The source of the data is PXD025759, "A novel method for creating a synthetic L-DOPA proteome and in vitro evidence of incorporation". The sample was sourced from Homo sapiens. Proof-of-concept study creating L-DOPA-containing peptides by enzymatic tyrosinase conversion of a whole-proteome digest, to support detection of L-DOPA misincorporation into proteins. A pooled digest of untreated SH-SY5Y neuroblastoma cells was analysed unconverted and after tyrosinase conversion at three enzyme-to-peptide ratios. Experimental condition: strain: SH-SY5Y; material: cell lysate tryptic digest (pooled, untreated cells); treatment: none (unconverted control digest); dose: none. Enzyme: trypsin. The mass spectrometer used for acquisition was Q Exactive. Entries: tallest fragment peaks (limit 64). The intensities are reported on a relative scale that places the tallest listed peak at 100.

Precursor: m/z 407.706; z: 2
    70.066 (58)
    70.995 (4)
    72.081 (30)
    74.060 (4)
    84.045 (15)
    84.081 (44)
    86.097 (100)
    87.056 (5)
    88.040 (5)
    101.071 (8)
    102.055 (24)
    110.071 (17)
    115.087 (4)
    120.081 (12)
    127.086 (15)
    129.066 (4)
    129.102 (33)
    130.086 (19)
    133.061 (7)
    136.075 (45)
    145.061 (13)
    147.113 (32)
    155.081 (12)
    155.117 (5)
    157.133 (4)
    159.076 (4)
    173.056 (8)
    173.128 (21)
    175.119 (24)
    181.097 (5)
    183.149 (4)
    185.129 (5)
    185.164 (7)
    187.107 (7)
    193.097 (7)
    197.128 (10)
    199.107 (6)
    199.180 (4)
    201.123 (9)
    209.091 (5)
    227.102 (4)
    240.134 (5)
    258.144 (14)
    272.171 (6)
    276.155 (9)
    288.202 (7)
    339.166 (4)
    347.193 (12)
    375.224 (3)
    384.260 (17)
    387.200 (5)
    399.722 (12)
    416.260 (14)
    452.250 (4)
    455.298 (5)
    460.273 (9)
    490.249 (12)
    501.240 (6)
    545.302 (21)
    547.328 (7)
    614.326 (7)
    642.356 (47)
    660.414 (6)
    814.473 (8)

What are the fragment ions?
70.066  P immonium
84.045  E-H2O immonium
86.097  L/I immonium
88.040  a1
101.071  Q immonium
102.055  E immonium
145.061  a2
173.056  b2
175.119  y1
288.202  y2
416.260  y3
545.302  y4
642.356  y5

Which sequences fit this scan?
  DGPEQLR, 0.95
Probable second peptide in the scan: KALAAGGYDVEK (3+), giving y1 147.113, y2 276.155, y3 375.224, b4 384.260, b5 455.298, y4 490.249